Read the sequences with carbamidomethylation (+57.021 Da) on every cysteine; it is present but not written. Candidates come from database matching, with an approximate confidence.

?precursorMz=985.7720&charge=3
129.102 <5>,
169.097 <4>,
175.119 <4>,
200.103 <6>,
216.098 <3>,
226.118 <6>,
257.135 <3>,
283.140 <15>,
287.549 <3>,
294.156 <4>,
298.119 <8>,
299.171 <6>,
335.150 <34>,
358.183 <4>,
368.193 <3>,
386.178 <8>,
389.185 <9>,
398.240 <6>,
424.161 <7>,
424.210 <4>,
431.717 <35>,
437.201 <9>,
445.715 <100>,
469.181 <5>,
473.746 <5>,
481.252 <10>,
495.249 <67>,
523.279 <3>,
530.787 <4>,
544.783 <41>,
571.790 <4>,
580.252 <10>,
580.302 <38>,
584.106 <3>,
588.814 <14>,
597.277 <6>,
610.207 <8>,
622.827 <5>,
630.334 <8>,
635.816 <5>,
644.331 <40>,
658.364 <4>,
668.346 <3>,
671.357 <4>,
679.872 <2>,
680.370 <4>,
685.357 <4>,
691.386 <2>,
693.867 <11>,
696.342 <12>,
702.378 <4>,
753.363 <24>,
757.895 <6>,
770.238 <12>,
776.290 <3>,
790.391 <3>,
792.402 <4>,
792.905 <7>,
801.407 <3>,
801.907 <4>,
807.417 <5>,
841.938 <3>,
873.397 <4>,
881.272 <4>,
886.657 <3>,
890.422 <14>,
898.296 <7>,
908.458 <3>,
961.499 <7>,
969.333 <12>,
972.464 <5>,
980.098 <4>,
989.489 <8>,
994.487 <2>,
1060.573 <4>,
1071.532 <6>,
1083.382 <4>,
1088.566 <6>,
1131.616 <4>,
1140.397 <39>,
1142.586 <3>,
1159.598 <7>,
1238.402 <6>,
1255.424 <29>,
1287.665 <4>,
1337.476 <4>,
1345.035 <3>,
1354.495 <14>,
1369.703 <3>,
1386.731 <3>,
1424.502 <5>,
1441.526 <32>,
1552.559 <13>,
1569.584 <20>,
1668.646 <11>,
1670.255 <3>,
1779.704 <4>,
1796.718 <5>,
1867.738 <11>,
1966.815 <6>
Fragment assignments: 175.119: y1; 335.150: y2; 610.207: y4; 770.238: y5; 898.296: y6; 969.333: y7; 1083.382: y8; 1140.397: y9; 1255.424: y10; 1354.495: y11; 1441.526: y12; 1569.584: y13; 1668.646: y14; 1796.718: y15; 1867.738: y16; 1966.815: y17; 257.135: b2; 386.178: b3; 597.277: b6; 696.342: b7; 753.363: b8; 890.422: b9; 445.715: b9(2+); 989.489: b10; 495.249: b10(2+); 1088.566: b11; 544.783: b11(2+); 1159.598: b12; 580.302: b12(2+); 1287.665: b13; 644.331: b13(2+); 1386.731: b14; 693.867: b14(2+); 757.895: b15(2+); 801.407: b16(2+); 908.458: b18(2+); 881.272: y6-NH3; 1238.402: y10-NH3; 1337.476: y11-NH3; 1424.502: y12-NH3; 1552.559: y13-NH3; 776.290: y13-H2O(2+); 580.252: b6-NH3; 873.397: b9-NH3; 437.201: b9-NH3(2+); 972.464: b10-NH3; 1071.532: b11-NH3; 571.790: b12-NH3(2+); 635.816: b13-NH3(2+); 1369.703: b14-NH3; 685.357: b14-NH3(2+); 792.402: b16-H2O(2+); 792.905: b16-NH3(2+); 841.938: b17-H2O(2+); 358.183: a3; 668.346: a7; 961.499: a10; 980.098: parent-NH3(3+); 200.103: int(AQ); 216.098: int(QS); 294.156: int(VGH); 299.171: int(VAQ); 368.193: int(PGGVG); 398.240: int(VVAQ); 801.907: b16(2+) iso1
Interpretation: (carb)-GREPGGVGHVVAQVQSVDGNAQCCDCR, 99%
Chemical formula: C115H187N43O43S3 | Calculated monoisotopic mass: 2954.2930 Da | Intensity explained: 79% | Protein: Arf-GAP with coiled-coil, ANK repeat and PH domain-containing protein 1 (ACAP1, Q15027) | Organism: Homo sapiens | Observed mass: 2954.294 Da | Order not fixed by the main ion series: G1-R2, P4-G6, C24-D25

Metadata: The sample material stems from Homo sapiens. The sample: clinical group: histologically normal; time: adult; material: CD4+ T cells; extract: basic reversed-phase peptide fractionation; method: basic reversed-phase fractionation, LTQ Orbitrap Elite; fraction: 01. Proteins were proteolysed with trypsin. Fragmentation was carried out by HCD.